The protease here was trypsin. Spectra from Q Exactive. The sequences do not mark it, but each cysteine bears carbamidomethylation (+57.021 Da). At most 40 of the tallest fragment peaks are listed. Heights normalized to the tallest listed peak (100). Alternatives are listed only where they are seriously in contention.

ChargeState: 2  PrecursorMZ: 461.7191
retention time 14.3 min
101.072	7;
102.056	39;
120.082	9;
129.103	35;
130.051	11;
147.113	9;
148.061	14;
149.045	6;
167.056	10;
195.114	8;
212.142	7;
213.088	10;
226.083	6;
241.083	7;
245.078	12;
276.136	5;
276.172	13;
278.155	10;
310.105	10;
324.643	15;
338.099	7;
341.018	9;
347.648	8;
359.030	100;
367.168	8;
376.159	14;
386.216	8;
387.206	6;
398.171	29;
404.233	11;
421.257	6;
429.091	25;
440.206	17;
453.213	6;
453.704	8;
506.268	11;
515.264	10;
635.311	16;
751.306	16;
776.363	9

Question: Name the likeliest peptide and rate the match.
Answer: KFQQENE
Probability correct: 95%

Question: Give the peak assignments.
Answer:
- imm(Q), 101.07
- imm(E), 102.06
- imm(F), 120.08
- y1-18, 130.05
- y1, 148.06
- y2-17, 245.08
- b2, 276.17
- b3-18, 386.22
- b3-17, 387.21
- b3, 404.23
- b4-17, 515.26

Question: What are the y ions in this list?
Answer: y1.

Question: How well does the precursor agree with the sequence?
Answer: The m/z calculates to 461.7169, so the error is +4.8 ppm.

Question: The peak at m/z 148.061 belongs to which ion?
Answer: m/z 148.061 is labelled y1, which refers to the last residue (E), charge 1+.

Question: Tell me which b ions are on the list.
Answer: b2 and b3.